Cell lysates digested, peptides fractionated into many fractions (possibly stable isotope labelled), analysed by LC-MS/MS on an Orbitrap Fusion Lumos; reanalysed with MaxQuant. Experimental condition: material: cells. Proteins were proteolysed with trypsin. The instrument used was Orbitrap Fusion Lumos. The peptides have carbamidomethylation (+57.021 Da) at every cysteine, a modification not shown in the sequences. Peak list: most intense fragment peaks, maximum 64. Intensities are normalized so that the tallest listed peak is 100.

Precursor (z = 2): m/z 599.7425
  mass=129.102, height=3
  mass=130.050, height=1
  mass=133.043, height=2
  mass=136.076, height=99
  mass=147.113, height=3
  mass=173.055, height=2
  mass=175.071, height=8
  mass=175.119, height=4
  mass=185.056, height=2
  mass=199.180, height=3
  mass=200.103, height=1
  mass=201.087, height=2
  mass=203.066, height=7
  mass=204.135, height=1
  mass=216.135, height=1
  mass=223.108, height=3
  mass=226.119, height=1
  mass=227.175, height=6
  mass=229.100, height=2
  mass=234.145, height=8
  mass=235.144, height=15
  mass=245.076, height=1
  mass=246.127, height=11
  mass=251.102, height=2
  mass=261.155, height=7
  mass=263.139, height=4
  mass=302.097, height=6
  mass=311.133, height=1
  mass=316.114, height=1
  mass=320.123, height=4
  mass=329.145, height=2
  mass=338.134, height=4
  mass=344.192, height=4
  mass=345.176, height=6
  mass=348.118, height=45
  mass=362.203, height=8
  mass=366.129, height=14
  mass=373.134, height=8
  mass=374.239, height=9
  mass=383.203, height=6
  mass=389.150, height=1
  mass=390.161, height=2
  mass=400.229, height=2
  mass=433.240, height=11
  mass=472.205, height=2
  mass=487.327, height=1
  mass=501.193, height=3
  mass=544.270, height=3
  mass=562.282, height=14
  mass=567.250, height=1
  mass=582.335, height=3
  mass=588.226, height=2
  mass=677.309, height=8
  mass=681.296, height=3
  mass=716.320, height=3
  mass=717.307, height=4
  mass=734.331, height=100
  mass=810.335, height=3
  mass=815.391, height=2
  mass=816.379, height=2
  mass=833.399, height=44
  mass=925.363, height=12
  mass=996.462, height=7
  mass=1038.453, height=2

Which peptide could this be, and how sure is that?
1) CLDENNYDR, probability 0.99

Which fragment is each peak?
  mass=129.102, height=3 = ?
  mass=130.050, height=1 = ?
  mass=133.043, height=2 = a_1
  mass=136.076, height=99 = imm. Y
  mass=147.113, height=3 = ?
  mass=173.055, height=2 = ?
  mass=175.071, height=8 = ?
  mass=175.119, height=4 = y_1
  mass=185.056, height=2 = ?
  mass=199.180, height=3 = ?
  mass=200.103, height=1 = ?
  mass=201.087, height=2 = ?
  mass=203.066, height=7 = ?
  mass=204.135, height=1 = ?
  mass=216.135, height=1 = ?
  mass=223.108, height=3 = ?
  mass=226.119, height=1 = ?
  mass=227.175, height=6 = ?
  mass=229.100, height=2 = ?
  mass=234.145, height=8 = ?
  mass=235.144, height=15 = ?
  mass=245.076, height=1 = ?
  mass=246.127, height=11 = a_2
  mass=251.102, height=2 = ?
  mass=261.155, height=7 = ?
  mass=263.139, height=4 = ?
  mass=302.097, height=6 = ?
  mass=311.133, height=1 = ?
  mass=316.114, height=1 = ?
  mass=320.123, height=4 = ?
  mass=329.145, height=2 = ?
  mass=338.134, height=4 = ?
  mass=344.192, height=4 = ?
  mass=345.176, height=6 = ?
  mass=348.118, height=45 = ?
  mass=362.203, height=8 = ?
  mass=366.129, height=14 = ?
  mass=373.134, height=8 = ?
  mass=374.239, height=9 = ?
  mass=383.203, height=6 = ?
  mass=389.150, height=1 = b_3
  mass=390.161, height=2 = ?
  mass=400.229, height=2 = ?
  mass=433.240, height=11 = ?
  mass=472.205, height=2 = internal LDEN
  mass=487.327, height=1 = ?
  mass=501.193, height=3 = ?
  mass=544.270, height=3 = ?
  mass=562.282, height=14 = ?
  mass=567.250, height=1 = y_4
  mass=582.335, height=3 = ?
  mass=588.226, height=2 = ?
  mass=677.309, height=8 = ?
  mass=681.296, height=3 = y_5
  mass=716.320, height=3 = ?
  mass=717.307, height=4 = ?
  mass=734.331, height=100 = ?
  mass=810.335, height=3 = y_6
  mass=815.391, height=2 = ?
  mass=816.379, height=2 = ?
  mass=833.399, height=44 = ?
  mass=925.363, height=12 = y_7
  mass=996.462, height=7 = ?
  mass=1038.453, height=2 = y_8

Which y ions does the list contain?
y1, y4, y5, y6, y7 and y8.

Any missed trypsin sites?
No missed cleavages.